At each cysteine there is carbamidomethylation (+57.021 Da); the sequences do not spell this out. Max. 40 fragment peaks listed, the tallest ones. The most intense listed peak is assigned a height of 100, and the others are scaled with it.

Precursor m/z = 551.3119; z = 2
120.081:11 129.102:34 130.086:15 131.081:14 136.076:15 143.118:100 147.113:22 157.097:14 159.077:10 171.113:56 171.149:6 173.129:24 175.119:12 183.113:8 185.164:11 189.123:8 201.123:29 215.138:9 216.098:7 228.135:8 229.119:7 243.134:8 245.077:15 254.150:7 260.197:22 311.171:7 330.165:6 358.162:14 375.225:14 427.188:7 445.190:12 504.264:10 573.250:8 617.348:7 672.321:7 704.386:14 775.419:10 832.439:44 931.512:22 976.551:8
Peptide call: AVVGASLEDIK
Confidence in the match: 0.99
Modified residues: none
Formula: C48H84N12O17
Monoisotopic mass: 1100.6077 Da
Bonds covered: 9 of 10
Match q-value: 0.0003
Source protein: Large ribosomal subunit protein eL24-related N-terminal domain-containing protein (PHATRDRAFT_19152, B7FUP5)
Residues: 83-93
Protein's organism: Phaeodactylum tricornutum
Peaks accounted for:
y1-H2O 129.10
y1-NH3 130.09
int. AS-CO 131.08
a2 143.12
y1 147.11
int. VG 157.10
int. AS 159.08
b2 171.11
int. SL-CO 173.13
int. SL-H2O 183.11
int. SL 201.12
int. LE-CO 215.14
int. GAS 216.10
int. VGA 228.14
int. DI 229.12
int. LE 243.13
int. ED 245.08
y2 260.20
int. SLE 330.17
int. LED 358.16
y3 375.23
int. SLED 445.19
y4 504.26
y5 617.35
y6 704.39
y7 775.42
y8 832.44
y9 931.51

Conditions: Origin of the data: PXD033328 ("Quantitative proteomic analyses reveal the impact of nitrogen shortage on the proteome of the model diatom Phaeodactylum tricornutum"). The sample was taken from Phaeodactylum tricornutum. The sample: strain: Pt1 CCMP2561; material: cells; time: 7 days. Protein cleavage by trypsin. Precursors were fragmented using HCD; instrument: Q Exactive HF.